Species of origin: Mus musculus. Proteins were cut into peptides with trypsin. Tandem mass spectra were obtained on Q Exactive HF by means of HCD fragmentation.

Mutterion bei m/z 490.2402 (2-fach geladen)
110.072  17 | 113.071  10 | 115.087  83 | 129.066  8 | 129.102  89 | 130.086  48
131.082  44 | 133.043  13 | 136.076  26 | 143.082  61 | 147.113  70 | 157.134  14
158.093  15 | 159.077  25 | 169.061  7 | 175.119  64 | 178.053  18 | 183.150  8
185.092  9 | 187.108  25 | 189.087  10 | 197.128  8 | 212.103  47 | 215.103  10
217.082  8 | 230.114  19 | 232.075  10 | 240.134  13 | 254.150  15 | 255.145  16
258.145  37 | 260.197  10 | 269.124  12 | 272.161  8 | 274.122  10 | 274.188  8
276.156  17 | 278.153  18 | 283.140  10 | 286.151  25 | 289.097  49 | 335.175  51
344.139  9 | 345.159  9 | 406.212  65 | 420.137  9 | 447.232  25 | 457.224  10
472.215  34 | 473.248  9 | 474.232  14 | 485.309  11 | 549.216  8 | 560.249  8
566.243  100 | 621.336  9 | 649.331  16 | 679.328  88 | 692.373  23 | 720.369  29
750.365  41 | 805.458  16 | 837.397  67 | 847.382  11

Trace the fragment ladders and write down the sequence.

With m/z 490.2402 and charge 2+, the precursor has a neutral mass of 978.466 Da.

The y-ion series, read from the C-terminus, with a start of 19.018 (water plus a proton):
y1 147.113: +128.095 = K
y2 278.153: +131.040 = M
y3 335.175: +57.022 = G
y4 406.212: +71.037 = A
y5 566.243: +160.031 = C(+57.02)
y6 679.328: +113.085 = L/I
y7 750.365: +71.037 = A
y8 837.397: +87.032 = S
End of the y ladder to MH+: 142.08 = maybe A + A

b ions: N-terminus first, starting mass one proton (1.007):
b2 143.082: +142.075 = maybe A + A
b3 230.114: +87.032 = S

Putting the steps together: <gap 142.075>SALC[+57.0215]AGMK. This is not a full sequence. Mass does not tell L from I, so L stands for either.

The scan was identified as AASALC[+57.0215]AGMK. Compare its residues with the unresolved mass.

142.075 Da is AA, whose residues add up to 142.074.
Its calculated mass is 978.463 Da, and the precursor gives 978.466.

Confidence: firm, 99%
Fragment matches:
566.243: y5
129.102: y1-H2O
679.328: y6
115.087: a2
147.113: y1
837.397: y8
406.212: y4
143.082: b2
335.175: y3
289.097: int. C[+57.0215]AG
130.086: y1-NH3
212.103: b3-H2O
131.082: int. AS-CO
750.365: y7
159.077: int. AS
230.114: b3
278.153: y2
254.150: int. SAL-H2O
133.043: immonium C(cam)
283.140: b4-H2O
274.122: int. LC[+57.0215]
232.075: int. C[+57.0215]A
345.159: int. ALC[+57.0215]
420.137: int. C[+57.0215]AGM
549.216: y5-NH3
272.161: int. SAL
129.066: int. AG